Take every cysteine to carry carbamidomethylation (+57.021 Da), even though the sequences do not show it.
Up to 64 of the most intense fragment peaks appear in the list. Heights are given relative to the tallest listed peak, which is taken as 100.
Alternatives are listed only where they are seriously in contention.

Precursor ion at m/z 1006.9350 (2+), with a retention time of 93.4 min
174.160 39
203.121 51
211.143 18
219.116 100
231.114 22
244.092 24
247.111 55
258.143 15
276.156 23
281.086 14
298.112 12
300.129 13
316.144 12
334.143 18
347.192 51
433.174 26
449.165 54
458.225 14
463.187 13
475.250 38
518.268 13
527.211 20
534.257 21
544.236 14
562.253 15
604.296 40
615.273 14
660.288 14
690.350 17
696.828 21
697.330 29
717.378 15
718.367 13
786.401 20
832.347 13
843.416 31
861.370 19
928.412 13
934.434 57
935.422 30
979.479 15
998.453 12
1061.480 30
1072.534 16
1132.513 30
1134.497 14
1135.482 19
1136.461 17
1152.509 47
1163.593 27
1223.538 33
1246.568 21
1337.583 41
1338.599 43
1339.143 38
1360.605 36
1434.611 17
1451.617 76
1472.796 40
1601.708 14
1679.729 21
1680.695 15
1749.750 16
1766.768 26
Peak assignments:
y2 276.156
y3 347.192
y4 475.250
y5 604.296
y6 717.378
y8 934.434
y9 1152.509
y10 1223.538
y11 1337.583
y12 1451.617
y14 1679.729
y15 1766.768
b2 247.111
b3 334.143
b4 449.165
b5 562.253
b8 861.370
b10 1136.461
y2-H2O 258.143
y4-NH3 458.225
y9-H2O 1134.497
y9-NH3 1135.482
y11-H2O++ 660.288
y12-NH3 1434.611
y15-NH3 1749.750
b5-H2O 544.236
a2 219.116
a5 534.257
NNA internal 300.129
Potential peptides: {"M(+15.99)VSDINNAW(+31.99)GCLEQAEK": "90%"}
Share of listed intensity explained: 53%
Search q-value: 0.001
Residues whose order the peaks leave open: M1-V2, E16-K17

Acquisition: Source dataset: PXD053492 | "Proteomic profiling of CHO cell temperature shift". Sample from Cricetulus griseus. The study asks how lowering culture temperature changes the proteome of a monoclonal antibody-producing CHO-K1 cell line. Shake-flask cultures were grown at 37 °C, and after 48 h some flasks were shifted to 31 °C while the others stayed at 37 °C. Cells were sampled for label-free LC-MS/MS proteomics. The sample: strain: CHO-K1 (monoclonal antibody producing); material: cells; medium: SFM-II; treatment: 37 °C (no shift). The digesting enzyme was trypsin. Tandem mass spectra were obtained on Orbitrap Eclipse by means of HCD fragmentation.